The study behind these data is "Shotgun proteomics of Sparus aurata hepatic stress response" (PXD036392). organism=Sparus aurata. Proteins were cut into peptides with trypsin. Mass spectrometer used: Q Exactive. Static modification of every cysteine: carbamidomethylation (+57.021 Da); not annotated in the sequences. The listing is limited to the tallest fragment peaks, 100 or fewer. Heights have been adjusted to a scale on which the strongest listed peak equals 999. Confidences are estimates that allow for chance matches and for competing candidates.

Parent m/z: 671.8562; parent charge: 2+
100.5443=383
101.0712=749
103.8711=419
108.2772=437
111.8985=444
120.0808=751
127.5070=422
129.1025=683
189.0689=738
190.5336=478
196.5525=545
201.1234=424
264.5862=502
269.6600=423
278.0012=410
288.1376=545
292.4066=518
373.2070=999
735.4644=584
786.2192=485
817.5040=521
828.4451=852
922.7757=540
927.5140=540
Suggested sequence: MGVQVIINDPEK (prob. 90%)
Formula: C58H99N15O19S
Calculated mass: 1341.6962 Da
Mass error: +1.2 ppm
Share of listed intensity explained: 38%
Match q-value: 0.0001
Protein match: T-complex protein 1 subunit alpha (TCP1, A0A671UZ95)
Organism: Sparus aurata
Measured neutral mass: 1341.698 Da
Stretches of unproven order: M1-G2, I6-D9, P10-K12
Peak identities: y3 373.2070, y7 828.4451, imm(Q) 101.0712, b2 189.0689, y1-H2O 129.1025, b3 288.1376, y8 927.5140